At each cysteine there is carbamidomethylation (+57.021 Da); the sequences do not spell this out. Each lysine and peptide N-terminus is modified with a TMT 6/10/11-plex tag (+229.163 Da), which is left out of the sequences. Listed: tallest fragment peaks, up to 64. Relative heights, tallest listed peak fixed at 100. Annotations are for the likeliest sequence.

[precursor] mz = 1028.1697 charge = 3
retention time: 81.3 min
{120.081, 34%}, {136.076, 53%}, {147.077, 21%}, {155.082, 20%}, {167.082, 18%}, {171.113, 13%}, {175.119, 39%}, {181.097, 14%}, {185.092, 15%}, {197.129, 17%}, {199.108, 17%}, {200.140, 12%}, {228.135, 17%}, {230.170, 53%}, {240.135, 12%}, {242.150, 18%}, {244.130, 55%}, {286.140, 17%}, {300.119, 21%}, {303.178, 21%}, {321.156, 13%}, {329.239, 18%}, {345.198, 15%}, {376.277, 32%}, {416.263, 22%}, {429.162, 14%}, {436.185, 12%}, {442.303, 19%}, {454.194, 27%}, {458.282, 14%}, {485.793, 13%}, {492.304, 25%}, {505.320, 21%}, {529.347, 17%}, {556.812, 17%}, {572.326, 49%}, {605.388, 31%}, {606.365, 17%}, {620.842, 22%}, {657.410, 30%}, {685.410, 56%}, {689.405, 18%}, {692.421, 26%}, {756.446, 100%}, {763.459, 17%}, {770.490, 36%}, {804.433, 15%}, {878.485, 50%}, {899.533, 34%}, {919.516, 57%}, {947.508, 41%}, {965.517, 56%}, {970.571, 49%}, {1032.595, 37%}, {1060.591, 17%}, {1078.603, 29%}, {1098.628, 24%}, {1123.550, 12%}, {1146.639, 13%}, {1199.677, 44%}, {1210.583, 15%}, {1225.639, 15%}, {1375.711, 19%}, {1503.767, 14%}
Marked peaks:
376.277	y1
505.320	y2
606.365	y3
329.239	b1
492.304	b2
605.388	b3
692.421	b4
763.459	b5
878.485	b6
965.517	b7
1078.603	b8
1225.639	b9
689.405	y4-CH4SO
804.433	y5-CH4SO
1123.550	y8-CH4SO
1210.583	y9-CH4SO
947.508	b7-H2O
1060.591	b8-H2O
120.081	imm(F)
136.076	imm(Y)
230.170	cleaved tag
Candidate peptides:
- VYLSADSLM(ox)LNIQDSGFDDM(ox)TEK, very strong, 99%
Modified residues: oxidation on M9 and oxidation on M20 | Calculated mass: 3081.4928 Da | Precursor mass error: -1.8 ppm | Taxon: Drosophila melanogaster | Observed mass: 3081.487 Da | Residues whose order the peaks leave open: L10-M20

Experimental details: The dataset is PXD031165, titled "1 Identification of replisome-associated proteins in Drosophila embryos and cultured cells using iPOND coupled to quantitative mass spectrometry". The biological source of the sample is Drosophila melanogaster. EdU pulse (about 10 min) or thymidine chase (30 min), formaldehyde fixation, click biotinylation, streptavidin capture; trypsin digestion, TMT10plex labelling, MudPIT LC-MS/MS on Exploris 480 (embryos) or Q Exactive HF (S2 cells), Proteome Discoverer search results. The sample: extract: iPOND streptavidin pull-down of EdU-labelled nascent chromatin; multiplexed conditions: EdU pulse and thymidine chase replicates. Proteolysis was carried out with trypsin. MS/MS fragmentation: HCD.